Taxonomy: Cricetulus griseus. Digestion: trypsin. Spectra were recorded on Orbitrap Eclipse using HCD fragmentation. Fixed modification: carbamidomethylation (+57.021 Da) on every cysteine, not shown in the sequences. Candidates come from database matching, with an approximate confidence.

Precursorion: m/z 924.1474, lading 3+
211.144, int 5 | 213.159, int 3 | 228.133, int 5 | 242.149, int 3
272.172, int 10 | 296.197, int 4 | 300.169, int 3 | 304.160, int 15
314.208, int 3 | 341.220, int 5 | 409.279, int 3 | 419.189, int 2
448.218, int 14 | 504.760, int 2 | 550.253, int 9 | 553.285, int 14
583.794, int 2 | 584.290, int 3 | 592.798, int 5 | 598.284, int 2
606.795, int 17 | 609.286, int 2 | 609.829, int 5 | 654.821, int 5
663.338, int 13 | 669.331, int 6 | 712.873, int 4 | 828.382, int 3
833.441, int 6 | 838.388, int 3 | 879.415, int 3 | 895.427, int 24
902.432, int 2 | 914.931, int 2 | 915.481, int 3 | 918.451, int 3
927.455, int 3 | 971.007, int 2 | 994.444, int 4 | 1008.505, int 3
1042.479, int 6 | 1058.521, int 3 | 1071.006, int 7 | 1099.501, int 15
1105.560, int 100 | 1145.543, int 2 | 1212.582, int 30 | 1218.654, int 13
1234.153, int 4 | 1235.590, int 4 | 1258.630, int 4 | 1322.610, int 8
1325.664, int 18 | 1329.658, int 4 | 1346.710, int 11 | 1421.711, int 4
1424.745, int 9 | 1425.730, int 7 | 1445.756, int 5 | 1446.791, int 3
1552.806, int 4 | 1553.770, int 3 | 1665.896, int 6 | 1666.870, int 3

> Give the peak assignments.
internal-LP 211.144
internal-LN 228.133
internal-QL 242.149
y2 304.160
internal-LVQ 341.220
y3 419.189
y7 2+ 448.218
y8 2+ 504.760
b10 2+ 550.253
y9 2+ 553.285
b11-NH3 2+ 598.284
b11 2+ 606.795
y10 2+ 609.829
b12-NH3 2+ 654.821
b12 2+ 663.338
y5 669.331
b13 2+ 712.873
b7 828.382
b15 2+ 833.441
y7 895.427
b8 927.455
y8 1008.505
b9 1042.479
b10 1099.501
y9 1105.560
b11 1212.582
y10 1218.654
b22 2+ 1234.153
b12 1325.664
y11-NH3 1329.658
y11 1346.710
b13 1424.745
y12 1445.756
b14 1552.806
b15 1665.896

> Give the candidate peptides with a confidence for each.
KLNNDENVDGLLVQLPLPEHIDER
ID confidence: firm
Likely also present: VLTLVSQIDVNNEFEK, 2+, precursor 924.49. Ions: b2 213.159, b3 314.208, y7 879.415, y8 994.444, y10 1235.590